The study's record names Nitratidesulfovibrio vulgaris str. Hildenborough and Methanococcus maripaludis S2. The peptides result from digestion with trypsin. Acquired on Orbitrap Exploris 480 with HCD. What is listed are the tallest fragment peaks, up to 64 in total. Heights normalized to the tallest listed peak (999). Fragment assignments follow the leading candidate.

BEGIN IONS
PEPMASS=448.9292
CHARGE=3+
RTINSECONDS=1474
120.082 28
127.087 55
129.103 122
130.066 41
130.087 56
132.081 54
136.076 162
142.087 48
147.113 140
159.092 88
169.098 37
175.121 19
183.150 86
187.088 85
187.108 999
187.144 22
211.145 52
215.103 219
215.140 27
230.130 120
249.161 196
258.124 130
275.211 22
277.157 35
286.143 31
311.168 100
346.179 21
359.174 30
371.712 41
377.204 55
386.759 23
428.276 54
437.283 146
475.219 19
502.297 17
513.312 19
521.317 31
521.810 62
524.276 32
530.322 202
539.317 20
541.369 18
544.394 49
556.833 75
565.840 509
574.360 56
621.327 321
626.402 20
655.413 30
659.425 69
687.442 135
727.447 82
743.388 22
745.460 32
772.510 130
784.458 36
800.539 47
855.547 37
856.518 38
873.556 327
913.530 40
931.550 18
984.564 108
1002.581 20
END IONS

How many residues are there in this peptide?
It contains 11 residues.

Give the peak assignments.
y1-H2O+ (129.10) | y1-NH3+ (130.09) | y1+ (147.11) | imm. W (159.09) | a2+ (187.11) | int TL-CO (187.14) | b2+ (215.10) | int TL (215.14) | int AW-CO (230.13) | int AW (258.12) | y2+ (275.21) | b3+ (286.14) | int AWT (359.17) | y6++ (386.76) | y7-H2O++ (428.28) | y7++ (437.28) | y8-H2O++ (521.32) | y8-NH3++ (521.81) | y8++ (530.32) | y4+ (544.39) | y9-H2O++ (556.83) | y9++ (565.84) | y5+ (659.43) | y6+ (772.51) | y7-H2O+ (855.55) | y7-NH3+ (856.52) | y7+ (873.56)

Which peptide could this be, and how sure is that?
DVAWTLDRLKK (99%)

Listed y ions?
y1, y2, y4, y5, y6, y7, y8 and y9.

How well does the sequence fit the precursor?
Calculated m/z 448.9260 implies an error of +7.2 ppm.

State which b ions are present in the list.
b2 and b3.

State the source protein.
Oligopeptide/dipeptide ABC transporter, periplasmic oligopeptide/dipeptide-binding protein (DVU_0169, Q72FP4, Nitratidesulfovibrio vulgaris), residues 107 to 117.